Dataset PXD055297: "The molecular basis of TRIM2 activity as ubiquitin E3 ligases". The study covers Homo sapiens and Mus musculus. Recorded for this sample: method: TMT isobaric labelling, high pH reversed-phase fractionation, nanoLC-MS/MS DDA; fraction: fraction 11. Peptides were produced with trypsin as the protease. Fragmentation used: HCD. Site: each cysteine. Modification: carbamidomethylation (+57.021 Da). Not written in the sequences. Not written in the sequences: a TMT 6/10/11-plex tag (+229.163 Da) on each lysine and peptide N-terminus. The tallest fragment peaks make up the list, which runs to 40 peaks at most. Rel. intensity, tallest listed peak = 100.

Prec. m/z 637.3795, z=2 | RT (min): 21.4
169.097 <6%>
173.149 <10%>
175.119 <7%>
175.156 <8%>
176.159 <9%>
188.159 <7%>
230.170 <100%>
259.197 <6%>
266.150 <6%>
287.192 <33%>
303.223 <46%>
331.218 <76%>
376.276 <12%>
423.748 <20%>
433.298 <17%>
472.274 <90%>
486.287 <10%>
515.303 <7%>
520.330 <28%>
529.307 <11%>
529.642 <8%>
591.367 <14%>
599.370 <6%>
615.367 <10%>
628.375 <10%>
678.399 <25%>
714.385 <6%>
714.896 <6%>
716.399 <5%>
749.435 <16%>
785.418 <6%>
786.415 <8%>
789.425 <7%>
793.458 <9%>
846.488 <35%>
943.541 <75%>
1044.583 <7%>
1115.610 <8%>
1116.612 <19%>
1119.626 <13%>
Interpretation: TPPASASGK [almost certain]
Elemental formula: C50[13C]8H98N12[15N]2O17; Monoisotopic mass: 1272.7443 Da; Precursor mass error: +0.1 ppm; Protein: Treacle protein (Tcof1, O08784); Position in protein: 699-707; Order not fixed by the main ion series: none
What each peak is: {"169.097": "PA internal", "230.170": "tag ion", "266.150": "PPA internal", "303.223": "a1", "331.218": "b1", "376.276": "y1", "423.748": "y7++", "433.298": "y2", "472.274": "y8++", "520.330": "y3", "591.367": "y4", "628.375": "precursor-H2O++", "678.399": "y5", "749.435": "y6", "846.488": "y7", "943.541": "y8"}